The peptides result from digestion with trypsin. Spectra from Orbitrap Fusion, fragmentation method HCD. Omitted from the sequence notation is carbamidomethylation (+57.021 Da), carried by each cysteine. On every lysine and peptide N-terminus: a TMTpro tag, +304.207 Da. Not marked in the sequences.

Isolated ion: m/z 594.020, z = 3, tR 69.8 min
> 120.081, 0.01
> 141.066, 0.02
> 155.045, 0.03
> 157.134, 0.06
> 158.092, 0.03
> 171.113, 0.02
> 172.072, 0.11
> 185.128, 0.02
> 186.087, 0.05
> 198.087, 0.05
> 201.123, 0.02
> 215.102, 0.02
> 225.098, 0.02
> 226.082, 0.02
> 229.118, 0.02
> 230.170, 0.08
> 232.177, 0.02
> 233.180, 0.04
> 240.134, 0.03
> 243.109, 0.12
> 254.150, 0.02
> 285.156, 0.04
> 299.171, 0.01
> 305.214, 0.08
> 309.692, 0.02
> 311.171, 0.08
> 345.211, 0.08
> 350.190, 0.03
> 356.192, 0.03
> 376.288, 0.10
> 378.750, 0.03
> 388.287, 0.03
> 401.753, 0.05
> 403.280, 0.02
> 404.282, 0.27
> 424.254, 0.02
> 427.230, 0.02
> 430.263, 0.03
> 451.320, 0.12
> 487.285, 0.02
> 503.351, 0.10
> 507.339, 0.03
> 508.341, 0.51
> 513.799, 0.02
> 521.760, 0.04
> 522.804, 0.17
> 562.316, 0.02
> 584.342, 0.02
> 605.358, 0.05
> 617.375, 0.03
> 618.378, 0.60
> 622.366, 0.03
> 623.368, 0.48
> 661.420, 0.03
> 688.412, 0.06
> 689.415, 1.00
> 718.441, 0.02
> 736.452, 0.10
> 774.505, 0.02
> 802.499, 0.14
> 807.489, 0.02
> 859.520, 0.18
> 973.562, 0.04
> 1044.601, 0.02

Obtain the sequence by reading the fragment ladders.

The precursor m/z of 594.020 at charge 3+ translates to a neutral mass of 1779.038 Da.

The y ladder begins at 19.018 (water plus a proton) and is read from the C-terminus:
y1 451.320: +432.302 = K(+304.21)
y2 508.341: +57.021 = G
y3 623.368: +115.027 = D
y4 736.452: +113.084 = L/I
y5 807.489: +71.037 = A
From the last y ion to the whole peptide (MH+): 972.56 = a gap, left open

b-ion ladder, read starting at the N-terminus, from a single proton (1.007):
b1 404.282: +403.275 = V with the terminal +304.21
b2 503.351: +99.069 = V
b3 618.378: +115.027 = D
b4 689.415: +71.037 = A
b5 802.499: +113.084 = L/I
b6 859.520: +57.021 = G
b7 973.562: +114.042 = N
b8 1044.601: +71.039 = A

We match the spectrum to VVDALGNAIDGK, calculated mass 1779.039 Da. The masses do not tell L from I, so that choice is not read from the ladders.

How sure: 99%
Matched peaks: 451.320 [y1], 508.341 [y2], 623.368 [y3], 736.452 [y4], 807.489 [y5], 404.282 [b1], 503.351 [b2], 618.378 [b3], 689.415 [b4], 802.499 [b5], 859.520 [b6], 973.562 [b7], 1044.601 [b8], 605.358 [y3-H2O], 718.441 [y4-H2O], 376.288 [a1], 661.420 [a4], 774.505 [a5], 157.134 [int. AL-CO], 158.092 [int. NA-CO], 171.113 [int. LG], 172.072 [int. GN], 185.128 [int. AL], 186.087 [int. NA], 201.123 [int. ID-CO], 215.102 [int. VD], 229.118 [int. ID], 243.109 [int. GNA], 285.156 [int. LGN], 299.171 [int. NAI], 356.192 [int. ALGN], 305.214 [cleaved tag]